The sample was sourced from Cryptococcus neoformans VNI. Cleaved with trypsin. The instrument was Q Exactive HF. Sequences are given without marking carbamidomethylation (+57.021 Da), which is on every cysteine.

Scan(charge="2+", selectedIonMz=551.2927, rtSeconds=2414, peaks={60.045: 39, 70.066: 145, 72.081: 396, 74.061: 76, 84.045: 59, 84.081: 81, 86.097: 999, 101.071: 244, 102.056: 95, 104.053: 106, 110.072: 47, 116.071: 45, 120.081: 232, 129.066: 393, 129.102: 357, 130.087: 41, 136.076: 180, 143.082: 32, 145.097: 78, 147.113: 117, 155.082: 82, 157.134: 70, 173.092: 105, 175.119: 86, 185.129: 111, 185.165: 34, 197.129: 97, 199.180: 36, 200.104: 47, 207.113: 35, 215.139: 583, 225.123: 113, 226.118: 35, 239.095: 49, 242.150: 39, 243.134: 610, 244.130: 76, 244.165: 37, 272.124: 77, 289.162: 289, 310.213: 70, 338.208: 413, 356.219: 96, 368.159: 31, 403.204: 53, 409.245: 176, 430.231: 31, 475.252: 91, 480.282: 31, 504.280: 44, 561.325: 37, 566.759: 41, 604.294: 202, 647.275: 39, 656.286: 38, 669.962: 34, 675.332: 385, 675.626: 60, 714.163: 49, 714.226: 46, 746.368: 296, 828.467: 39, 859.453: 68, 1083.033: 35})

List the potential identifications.
ELLAAEEQAK
Estimated probability: 0.99
Competing matches: -

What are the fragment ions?
86.097	immonium L/I
243.134	b2
215.139	a2
338.208	b3-H2O
675.332	y6
129.102	y1-H2O
746.368	y7
101.071	immonium Q
604.294	y5
409.245	b4-H2O
147.113	y1
225.123	b2-H2O
185.129	internal LA
356.219	b3
102.056	a1
475.252	y4
84.081	immonium K-NH3
272.124	internal AAE
157.134	internal LA-CO
859.453	y8
84.045	immonium E-H2O
200.104	internal QA
130.087	y1-NH3
143.082	internal AA
480.282	b5-H2O
430.231	y8²⁺

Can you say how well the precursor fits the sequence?
m/z calculated: 551.2930. Resulting error: -0.5 ppm.

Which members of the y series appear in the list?
y1, y4, y5, y6, y7 and y8.

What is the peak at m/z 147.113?
m/z 147.113 is labelled y1, which refers to the last residue (K), charge 1+.

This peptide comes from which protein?
Staphylococcal nuclease domain-containing protein 1 (CNAG_03742, J9VFU9), residues 673 to 682.